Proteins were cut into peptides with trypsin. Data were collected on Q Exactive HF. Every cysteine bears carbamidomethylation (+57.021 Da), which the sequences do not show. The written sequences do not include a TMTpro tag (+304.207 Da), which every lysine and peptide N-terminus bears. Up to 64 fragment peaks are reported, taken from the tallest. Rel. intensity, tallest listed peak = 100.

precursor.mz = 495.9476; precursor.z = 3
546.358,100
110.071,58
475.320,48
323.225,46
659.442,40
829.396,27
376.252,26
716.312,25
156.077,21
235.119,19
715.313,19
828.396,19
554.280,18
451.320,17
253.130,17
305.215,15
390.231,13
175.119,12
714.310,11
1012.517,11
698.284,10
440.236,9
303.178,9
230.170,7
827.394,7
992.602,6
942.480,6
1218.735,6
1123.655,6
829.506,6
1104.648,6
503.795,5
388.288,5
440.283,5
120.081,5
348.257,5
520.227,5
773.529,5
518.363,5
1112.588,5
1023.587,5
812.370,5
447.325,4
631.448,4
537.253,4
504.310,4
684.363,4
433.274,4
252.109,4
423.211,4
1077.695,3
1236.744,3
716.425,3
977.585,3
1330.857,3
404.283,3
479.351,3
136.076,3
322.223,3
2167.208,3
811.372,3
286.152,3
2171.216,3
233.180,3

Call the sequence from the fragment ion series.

The precursor appears at m/z 495.9476 with charge 3+; its neutral mass is 1484.821 Da.

The y series is read from the C-terminus and starts from water plus a proton (19.018):
y1 175.119: +156.101 = R
y2 303.178: +128.059 = Q
y3 440.236: +137.058 = H
y4 554.280: +114.044 = N
y5 714.310: +160.030 = C(+57.02)
y6 827.394: +113.084 = L/I
Difference between MH+ and the last y ion: 658.43 = residues left unassigned

Reading from the N-terminal end, the b series starts at a proton (1.007):
b1 376.252: +375.245 = A with the terminal +304.21
b2 475.320: +99.068 = V
b3 546.358: +71.038 = A
b4 659.442: +113.084 = L/I

matched_peptide = AVAILCNHQR; calculated_mass = 1484.821 Da. The ladders do not distinguish L from I.

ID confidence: very high, 99%
Fragment ions:
  110.071 imm. H
  175.119 y1
  252.109 int. NH
  286.152 y2-NH3
  303.178 y2
  305.215 cleaved tag
  348.257 a1
  376.252 b1
  423.211 y3-NH3
  440.236 y3
  447.325 a2
  475.320 b2
  518.363 a3
  537.253 y4-NH3
  546.358 b3
  554.280 y4
  631.448 a4
  659.442 b4
  714.310 y5
  827.394 y6